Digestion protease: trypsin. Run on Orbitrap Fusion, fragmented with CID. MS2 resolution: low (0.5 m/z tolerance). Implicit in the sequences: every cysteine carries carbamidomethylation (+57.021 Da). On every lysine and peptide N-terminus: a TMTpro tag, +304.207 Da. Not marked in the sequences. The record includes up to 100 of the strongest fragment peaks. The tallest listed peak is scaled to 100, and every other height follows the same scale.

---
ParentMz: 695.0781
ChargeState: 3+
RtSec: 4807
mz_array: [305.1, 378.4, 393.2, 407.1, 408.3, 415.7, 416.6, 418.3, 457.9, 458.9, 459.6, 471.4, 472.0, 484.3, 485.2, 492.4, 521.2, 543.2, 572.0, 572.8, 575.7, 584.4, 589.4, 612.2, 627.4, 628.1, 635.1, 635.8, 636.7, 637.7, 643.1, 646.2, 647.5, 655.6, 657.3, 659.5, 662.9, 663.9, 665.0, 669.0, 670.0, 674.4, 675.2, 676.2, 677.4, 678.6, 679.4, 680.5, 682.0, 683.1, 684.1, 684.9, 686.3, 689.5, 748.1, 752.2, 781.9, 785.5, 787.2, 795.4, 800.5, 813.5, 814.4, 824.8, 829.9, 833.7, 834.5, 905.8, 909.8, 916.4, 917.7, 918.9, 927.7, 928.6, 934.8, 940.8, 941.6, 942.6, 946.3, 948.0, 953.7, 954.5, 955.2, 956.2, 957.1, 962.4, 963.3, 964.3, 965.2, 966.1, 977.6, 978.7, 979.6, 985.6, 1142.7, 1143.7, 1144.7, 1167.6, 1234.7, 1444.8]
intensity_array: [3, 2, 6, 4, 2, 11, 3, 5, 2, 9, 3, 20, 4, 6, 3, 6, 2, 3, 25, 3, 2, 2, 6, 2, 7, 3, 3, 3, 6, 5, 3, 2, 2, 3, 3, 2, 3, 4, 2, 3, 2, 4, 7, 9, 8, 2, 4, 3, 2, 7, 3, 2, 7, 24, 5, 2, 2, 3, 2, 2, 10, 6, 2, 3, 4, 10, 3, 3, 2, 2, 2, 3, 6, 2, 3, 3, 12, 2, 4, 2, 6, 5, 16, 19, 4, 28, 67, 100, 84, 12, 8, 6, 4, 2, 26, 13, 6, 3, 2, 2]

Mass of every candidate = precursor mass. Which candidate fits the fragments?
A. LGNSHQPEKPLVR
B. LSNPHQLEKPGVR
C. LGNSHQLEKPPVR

(A)

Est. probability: 0.99
Matched peaks: 1142.7 = y7 | 572.0 = y7(2+) | 471.4 = b6(2+) | 955.2 = b12(2+) | 1143.7 = y7+i | 941.6 = b6 | 800.5 = b9(2+) | 833.7 = y12(2+) | 676.2 = b4 | 458.9 = y5(2+) | 484.3 = y4 | 813.5 = b5 | 589.4 = b3 | 748.1 = y10(2+) | 418.3 = b1 | 635.8 = y8(2+) | 1167.6 = b8 | 942.6 = b6+i | 584.4 = b8(2+) | 814.4 = b5+i